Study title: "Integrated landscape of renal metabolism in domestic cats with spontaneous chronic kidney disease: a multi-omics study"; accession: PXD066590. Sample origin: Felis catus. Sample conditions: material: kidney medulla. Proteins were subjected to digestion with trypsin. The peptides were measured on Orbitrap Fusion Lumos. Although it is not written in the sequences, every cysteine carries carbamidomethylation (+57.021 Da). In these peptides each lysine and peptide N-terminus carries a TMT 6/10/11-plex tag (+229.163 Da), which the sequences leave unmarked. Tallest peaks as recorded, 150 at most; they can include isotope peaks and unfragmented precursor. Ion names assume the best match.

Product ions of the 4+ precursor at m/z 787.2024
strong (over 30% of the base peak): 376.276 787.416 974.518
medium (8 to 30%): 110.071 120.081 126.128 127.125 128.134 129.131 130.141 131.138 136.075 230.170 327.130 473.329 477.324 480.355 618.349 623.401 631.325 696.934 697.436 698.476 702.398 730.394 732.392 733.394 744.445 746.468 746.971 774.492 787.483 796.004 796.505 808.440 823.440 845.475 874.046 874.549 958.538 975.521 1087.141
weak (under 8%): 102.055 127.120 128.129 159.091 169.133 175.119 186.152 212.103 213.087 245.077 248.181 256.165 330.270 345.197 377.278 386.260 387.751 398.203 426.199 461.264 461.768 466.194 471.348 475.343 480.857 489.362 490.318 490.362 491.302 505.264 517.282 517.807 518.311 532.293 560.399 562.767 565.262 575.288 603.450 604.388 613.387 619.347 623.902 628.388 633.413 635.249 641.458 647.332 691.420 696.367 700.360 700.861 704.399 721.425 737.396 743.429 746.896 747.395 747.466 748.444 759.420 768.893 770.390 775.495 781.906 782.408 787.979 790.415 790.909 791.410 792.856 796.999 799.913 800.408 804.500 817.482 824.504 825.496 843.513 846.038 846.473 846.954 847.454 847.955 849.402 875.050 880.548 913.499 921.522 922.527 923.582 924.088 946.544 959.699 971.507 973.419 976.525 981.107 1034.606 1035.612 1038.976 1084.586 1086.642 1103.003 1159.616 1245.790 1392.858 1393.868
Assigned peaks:
ion	m/z
b7	974.518
y1	376.276
tag ion	230.170
b5	732.392
tag reporter	127.125
y12++ isotope	874.549
tag reporter	131.138
y10++ isotope	796.505
y12++	874.046
y9++	746.468
tag reporter	128.134
int PDN	327.130
y10++	796.004
b7 isotope	975.521
y8++ isotope	697.436
y9++ isotope	746.971
y8++	696.934
tag reporter	126.128
b6	845.475
y4++	480.355
b5 isotope	733.394
b4	618.349
tag reporter	129.131
immonium F	120.081
tag reporter	130.141
y7++	623.401
b3	505.264
y7++ isotope	623.902
y1 isotope	377.278
y2	489.362
b6 isotope	846.473
int PDNV	426.199
immonium E	102.055
y13++ isotope	924.088
y12++ 2nd isotope	875.050
y13++	923.582
int VGV	256.165
y4++ isotope	480.857
a6	817.482
y4	959.699
y16++	1086.642
tag reporter	128.129
y8 isotope	1393.868
y7	1245.790
y2 isotope	490.362
b7 2nd isotope	976.525
b4 isotope	619.347
y2-H2O	471.348
y8	1392.858
tag reporter	127.120
a5	704.399
Possible sequences:
#1 GMSLNLEPDNVGVVVFGNDKLIK: 99%
Calculated mass: 3144.7825 Da; Error: -0.7 ppm; Share of listed intensity explained: 47%; Backbone bonds with an ion: 14 of 22; Protein's organism: Felis catus; Measured neutral mass: 3144.780 Da; Order not shown by the fragments: G1-S3, P8-N10, G12-V13, G17-D19, K20-L21